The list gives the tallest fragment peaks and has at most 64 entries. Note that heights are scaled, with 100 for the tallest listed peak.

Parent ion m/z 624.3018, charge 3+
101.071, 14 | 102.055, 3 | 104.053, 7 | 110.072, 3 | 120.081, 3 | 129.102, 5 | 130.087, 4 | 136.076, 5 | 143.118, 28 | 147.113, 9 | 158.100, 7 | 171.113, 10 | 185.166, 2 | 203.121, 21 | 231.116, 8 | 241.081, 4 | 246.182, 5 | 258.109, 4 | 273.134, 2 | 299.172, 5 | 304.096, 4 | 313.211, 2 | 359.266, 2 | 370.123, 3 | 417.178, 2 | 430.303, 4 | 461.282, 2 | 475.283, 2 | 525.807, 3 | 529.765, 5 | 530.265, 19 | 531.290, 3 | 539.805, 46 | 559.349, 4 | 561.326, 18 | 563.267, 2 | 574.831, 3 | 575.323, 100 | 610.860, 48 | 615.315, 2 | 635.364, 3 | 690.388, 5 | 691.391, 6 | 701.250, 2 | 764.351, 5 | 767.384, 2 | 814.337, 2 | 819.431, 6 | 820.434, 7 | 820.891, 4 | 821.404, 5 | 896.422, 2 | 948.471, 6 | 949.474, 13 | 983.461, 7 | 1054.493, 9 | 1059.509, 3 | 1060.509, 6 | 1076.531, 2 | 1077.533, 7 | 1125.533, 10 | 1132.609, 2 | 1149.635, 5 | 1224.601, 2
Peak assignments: y1+ +K at 147.113; y6+ at 767.384; y7+ +E at 896.422; y8+ +S at 983.461; y9+ +A at 1054.493; y10+ +A at 1125.533; y10++ at 563.267; y11+ +V at 1224.601; y14++ +GMD at 764.351; y15++ +I at 820.891; b2+ +MV at 231.116; y1-H2O+ at 129.102; y1-NH3+ at 130.087; a2+ at 203.121; imm(E) at 102.055; imm(M) at 104.053; imm(F) at 120.081; imm(Y) at 136.076
Possible identities: {"MVIGMDVAASEFYRD(-18.01)GK": "80%", "none of these": "20%"}
Observed mass: 1869.884 Da

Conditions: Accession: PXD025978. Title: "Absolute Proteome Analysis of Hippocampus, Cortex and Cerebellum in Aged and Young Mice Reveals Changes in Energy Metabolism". This one is from Mus musculus. Recorded for this sample: strain: C57BL/10J; extract: SDS lysate, MED FASP LysC and trypsin digest. Proteolysis: trypsin. The measurements used Q Exactive HF as the mass spectrometer and HCD for fragmentation.